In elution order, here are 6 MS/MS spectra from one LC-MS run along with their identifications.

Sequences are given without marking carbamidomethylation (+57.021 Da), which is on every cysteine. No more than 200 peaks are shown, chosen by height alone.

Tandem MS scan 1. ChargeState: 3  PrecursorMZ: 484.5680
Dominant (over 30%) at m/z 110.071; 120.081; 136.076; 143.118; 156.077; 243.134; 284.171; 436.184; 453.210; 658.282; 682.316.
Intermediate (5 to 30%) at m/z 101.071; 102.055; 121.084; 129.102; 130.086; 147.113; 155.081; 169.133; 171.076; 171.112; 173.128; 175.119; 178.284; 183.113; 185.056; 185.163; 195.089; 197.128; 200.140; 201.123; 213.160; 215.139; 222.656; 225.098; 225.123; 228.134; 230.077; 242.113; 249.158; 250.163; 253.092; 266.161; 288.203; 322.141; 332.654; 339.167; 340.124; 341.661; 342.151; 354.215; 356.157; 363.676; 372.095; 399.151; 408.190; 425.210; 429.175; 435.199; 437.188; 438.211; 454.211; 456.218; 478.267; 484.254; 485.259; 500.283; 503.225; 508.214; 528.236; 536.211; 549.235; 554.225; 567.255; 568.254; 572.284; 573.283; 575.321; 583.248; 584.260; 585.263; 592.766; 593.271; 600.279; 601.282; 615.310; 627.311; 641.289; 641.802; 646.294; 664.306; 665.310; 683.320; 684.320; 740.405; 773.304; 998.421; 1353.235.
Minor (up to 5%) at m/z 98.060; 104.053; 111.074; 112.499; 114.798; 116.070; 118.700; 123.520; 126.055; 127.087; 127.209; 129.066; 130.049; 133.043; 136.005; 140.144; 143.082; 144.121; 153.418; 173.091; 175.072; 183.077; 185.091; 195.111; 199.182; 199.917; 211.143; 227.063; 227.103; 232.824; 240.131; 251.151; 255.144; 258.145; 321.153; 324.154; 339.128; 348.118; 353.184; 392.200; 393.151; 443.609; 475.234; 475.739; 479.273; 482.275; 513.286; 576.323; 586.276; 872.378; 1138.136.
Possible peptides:
#1 GLPPGSNFPEGDHK	99%
Monoisotopic mass: 1450.6841 Da; Intensity explained: 44%
What each peak is: 120.081 = imm. F, 143.118 = a2, 453.210 = internal PPGSN, 682.316 = y6, 110.071 = imm. H, 284.171 = y2, 600.279 = internal PPGSNF, 242.113 = internal PGS, 454.211 = internal PPGSN 13C, 266.161 = y2-H2O, 683.320 = y6 13C, 147.113 = y1, 456.218 = y4, 585.263 = y5, 129.102 = y1-H2O, 664.306 = y6-H2O, 341.661 = y6(2+), 567.255 = y5-H2O, 536.211 = internal PEGDH, 356.157 = internal PGSN, 641.289 = y12(2+), 121.084 = imm. F 13C, 399.151 = internal PEGD, 130.086 = y1-NH3, 171.112 = b2, 339.167 = internal PPGS, 592.766 = y11(2+), 438.211 = y4-H2O, 665.310 = y6-H2O 13C, 332.654 = y6-H2O(2+), 601.282 = internal PPGSNF 13C, 584.260 = y11-NH3(2+), 102.055 = imm. E, 593.271 = y11(2+) 13C, 684.320 = y6 13C2, 503.225 = internal PGSNF, 568.254 = y5-H2O 13C, 111.074 = imm. H 13C, 144.121 = a2 13C

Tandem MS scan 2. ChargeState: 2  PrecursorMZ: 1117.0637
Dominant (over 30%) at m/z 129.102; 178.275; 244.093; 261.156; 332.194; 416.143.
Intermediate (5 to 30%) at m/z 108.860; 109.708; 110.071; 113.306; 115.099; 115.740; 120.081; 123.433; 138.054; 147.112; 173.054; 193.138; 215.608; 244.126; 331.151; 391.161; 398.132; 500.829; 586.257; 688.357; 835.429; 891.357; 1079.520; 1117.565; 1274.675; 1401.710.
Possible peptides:
#1 DGAGDVAFVKHSTIFENLANK	90%
Monoisotopic mass: 2232.1175 Da; Intensity explained: 55%
What each peak is: 129.102 = y1-H2O, 416.143 = b5, 244.093 = b3, 332.194 = y3, 261.156 = y2, 1079.520 = b11-H2O, 398.132 = b5-H2O, 835.429 = y7, 688.357 = y6, 391.161 = internal FEN, 120.081 = imm. F, 586.257 = b7, 244.126 = y2-NH3, 173.054 = b2, 147.112 = y1, 110.071 = imm. H

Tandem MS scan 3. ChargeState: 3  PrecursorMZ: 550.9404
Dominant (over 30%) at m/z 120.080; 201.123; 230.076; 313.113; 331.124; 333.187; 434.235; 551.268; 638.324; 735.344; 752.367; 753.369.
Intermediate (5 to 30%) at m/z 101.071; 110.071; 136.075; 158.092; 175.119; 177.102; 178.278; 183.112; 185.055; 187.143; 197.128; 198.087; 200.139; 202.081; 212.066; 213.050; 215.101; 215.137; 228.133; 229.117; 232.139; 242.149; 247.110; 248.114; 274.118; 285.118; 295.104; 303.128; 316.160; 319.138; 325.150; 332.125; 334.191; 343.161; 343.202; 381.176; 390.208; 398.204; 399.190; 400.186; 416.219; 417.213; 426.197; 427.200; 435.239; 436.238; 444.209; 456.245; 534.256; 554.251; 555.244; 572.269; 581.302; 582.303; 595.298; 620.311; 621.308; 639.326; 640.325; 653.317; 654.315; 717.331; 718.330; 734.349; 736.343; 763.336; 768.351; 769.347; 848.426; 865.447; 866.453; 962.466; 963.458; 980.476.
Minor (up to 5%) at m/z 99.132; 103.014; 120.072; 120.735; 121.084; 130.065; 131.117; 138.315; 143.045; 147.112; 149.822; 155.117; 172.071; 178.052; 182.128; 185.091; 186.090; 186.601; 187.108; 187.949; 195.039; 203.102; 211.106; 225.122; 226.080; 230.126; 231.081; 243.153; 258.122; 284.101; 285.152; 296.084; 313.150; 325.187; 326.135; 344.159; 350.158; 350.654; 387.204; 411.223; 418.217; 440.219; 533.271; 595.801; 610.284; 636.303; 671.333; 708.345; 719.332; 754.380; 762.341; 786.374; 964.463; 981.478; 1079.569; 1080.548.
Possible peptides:
#1 DNTLQVDINGFTTGR	99%
Monoisotopic mass: 1649.8009 Da; Intensity explained: 72%
What each peak is: 434.235 = y4, 638.324 = y6, 752.367 = y7, 120.080 = imm. F, 331.124 = b3, 313.113 = b3-H2O, 230.076 = b2, 333.187 = y3, 735.344 = y7-NH3, 201.123 = internal DI-CO, 753.369 = y7 13C, 581.302 = y5, 426.197 = b4-H2O, 639.326 = y6 13C, 980.476 = y9, 444.209 = b4, 736.343 = y7-NH3 13C, 435.239 = y4 13C, 343.161 = internal QVD, 232.139 = y2, 242.149 = internal LQ, 848.426 = y8-NH3, 187.143 = internal TL-CO, 175.119 = y1, 865.447 = y8, 200.139 = internal QV-CO, 303.128 = a3, 572.269 = b5, 963.458 = y9-NH3, 554.251 = b5-H2O, 734.349 = y7-H2O, 158.092 = y1-NH3, 212.066 = b2-H2O, 582.303 = y5 13C, 101.071 = imm. Q, 555.244 = b5-NH3, 962.466 = y9-H2O, 215.101 = internal VD, 213.050 = b2-NH3, 316.160 = y3-NH3, 202.081 = a2, 866.453 = y8 13C, 456.245 = internal LQVD, 228.133 = internal QV, 640.325 = y6 13C2, 319.138 = internal NGF, 653.317 = b6-H2O, 332.125 = b3 13C, 215.137 = internal TL, 427.200 = b4-H2O 13C, 229.117 = internal DI, 417.213 = y4-NH3, 620.311 = y6-H2O, 334.191 = y3 13C, 197.128 = internal TL-H2O, 416.219 = y4-H2O, 436.238 = y4 13C2, 768.351 = b7-H2O, 595.298 = y11-H2O(2+), 964.463 = y9-NH3 13C, 172.071 = internal NG, 671.333 = b6, 981.478 = y9 13C, 595.801 = y11-H2O(2+) 13C, 203.102 = internal TT, 231.081 = b2 13C, 243.153 = internal LQ 13C, 185.091 = internal TT-H2O, 418.217 = y4-NH3 13C, 285.152 = internal ING, 187.108 = internal VD-CO, 121.084 = imm. F 13C

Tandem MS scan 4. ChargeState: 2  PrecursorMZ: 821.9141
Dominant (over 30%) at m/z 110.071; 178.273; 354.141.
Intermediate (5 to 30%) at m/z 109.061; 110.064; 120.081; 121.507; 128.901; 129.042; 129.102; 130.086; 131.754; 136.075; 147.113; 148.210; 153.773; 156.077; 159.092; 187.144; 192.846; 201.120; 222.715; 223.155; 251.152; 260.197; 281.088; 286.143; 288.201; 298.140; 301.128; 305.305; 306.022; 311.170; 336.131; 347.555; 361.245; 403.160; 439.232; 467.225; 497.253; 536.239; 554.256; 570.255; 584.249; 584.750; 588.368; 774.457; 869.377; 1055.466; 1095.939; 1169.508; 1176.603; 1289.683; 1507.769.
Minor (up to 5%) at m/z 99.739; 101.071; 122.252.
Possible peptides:
#1 TDHLSWEWNLTIK	99%
Monoisotopic mass: 1641.8151 Da; Intensity explained: 62%
What each peak is: 354.141 = b3, 110.071 = imm. H, 336.131 = b3-H2O, 1176.603 = y9, 467.225 = b4, 869.377 = b7, 147.113 = y1, 554.256 = b5, 260.197 = y2, 251.152 = internal HL, 774.457 = y6, 439.232 = a4, 361.245 = y3, 129.102 = y1-H2O, 159.092 = imm. W, 1289.683 = y10, 588.368 = y5, 130.086 = y1-NH3, 403.160 = internal SWE, 1055.466 = b8, 1169.508 = b9, 223.155 = internal HL-CO, 301.128 = internal WN

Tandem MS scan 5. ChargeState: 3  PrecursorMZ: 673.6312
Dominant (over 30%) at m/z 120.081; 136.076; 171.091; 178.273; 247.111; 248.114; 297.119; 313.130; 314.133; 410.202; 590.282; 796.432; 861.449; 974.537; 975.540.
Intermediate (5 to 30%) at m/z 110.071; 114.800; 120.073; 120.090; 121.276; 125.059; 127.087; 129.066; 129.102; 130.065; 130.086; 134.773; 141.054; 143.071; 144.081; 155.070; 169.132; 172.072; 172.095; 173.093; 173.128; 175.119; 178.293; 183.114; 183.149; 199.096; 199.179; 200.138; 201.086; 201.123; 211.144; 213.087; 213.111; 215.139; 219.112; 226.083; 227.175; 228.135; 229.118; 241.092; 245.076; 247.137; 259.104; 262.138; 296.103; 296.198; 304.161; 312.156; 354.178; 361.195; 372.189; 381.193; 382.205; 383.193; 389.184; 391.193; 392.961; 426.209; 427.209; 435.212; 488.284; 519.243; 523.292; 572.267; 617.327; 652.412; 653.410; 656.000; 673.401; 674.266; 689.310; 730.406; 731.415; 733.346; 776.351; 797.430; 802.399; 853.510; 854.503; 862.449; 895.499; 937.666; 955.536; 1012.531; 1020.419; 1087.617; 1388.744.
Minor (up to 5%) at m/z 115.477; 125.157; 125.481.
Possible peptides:
#1 (pyro)-QNALLFAEEEDGEAGAEDK	99%
Monoisotopic mass: 2017.8753 Da; Intensity explained: 14%
What each peak is: 120.081 = imm. F, 410.202 = b4, 590.282 = y6, 297.119 = b3, 519.243 = y5, 776.351 = y8, 262.138 = y2, 523.292 = b5, 226.083 = b2, 1020.419 = y10, 129.102 = y1-H2O, 572.267 = y6-H2O, 130.086 = y1-NH3
Further peaks fit a co-eluting peptide: GNSIIMLEALER, charge 2, m/z 673.36; its peaks: 172.072 = b2, 175.119 = y1, 259.104 = b3, 304.161 = y2, 372.189 = b4, 488.284 = y4, 617.327 = y5, 861.449 = y7, 974.537 = y8, 1087.617 = y9

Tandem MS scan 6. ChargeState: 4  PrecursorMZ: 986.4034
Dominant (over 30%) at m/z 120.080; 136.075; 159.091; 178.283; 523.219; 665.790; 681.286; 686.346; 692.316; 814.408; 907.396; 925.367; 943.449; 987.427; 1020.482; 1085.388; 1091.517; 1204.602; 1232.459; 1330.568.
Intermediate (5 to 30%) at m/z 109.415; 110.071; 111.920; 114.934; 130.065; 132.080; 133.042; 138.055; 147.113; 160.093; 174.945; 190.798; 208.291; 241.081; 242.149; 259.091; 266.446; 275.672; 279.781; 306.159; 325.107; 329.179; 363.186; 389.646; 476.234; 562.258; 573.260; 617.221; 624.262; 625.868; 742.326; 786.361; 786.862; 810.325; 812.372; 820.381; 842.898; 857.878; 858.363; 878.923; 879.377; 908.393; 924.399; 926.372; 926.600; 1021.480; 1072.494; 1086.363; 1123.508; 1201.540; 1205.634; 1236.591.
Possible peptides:
#1 ASMDTVHHMLLFGCNMPSSTGSYWFCDEGTCTDK	90%
Monoisotopic mass: 3941.5922 Da; Intensity explained: 35%
What each peak is: 159.091 = imm. W, 681.286 = y6, 136.075 = imm. Y, 1085.388 = y9, 1232.459 = y10, 925.367 = y8, 120.080 = imm. F, 523.219 = y4, 926.372 = y8 13C, 1236.591 = b11, 1123.508 = b10, 857.878 = b15(2+), 562.258 = b10(2+), 133.042 = imm. C(cam), 810.325 = y7, 742.326 = b7, 879.377 = b8, 147.113 = y1, 363.186 = y3, 624.262 = y5, 160.093 = imm. W 13C, 110.071 = imm. H

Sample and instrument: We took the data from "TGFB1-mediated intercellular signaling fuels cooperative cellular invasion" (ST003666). The sample was taken from Homo sapiens. Experimental condition: material: conditioned medium; strain: follower subpopulation. The sample was digested using trypsin. Acquired on Thermo Orbitrap Fusion Lumos Tribrid with HCD.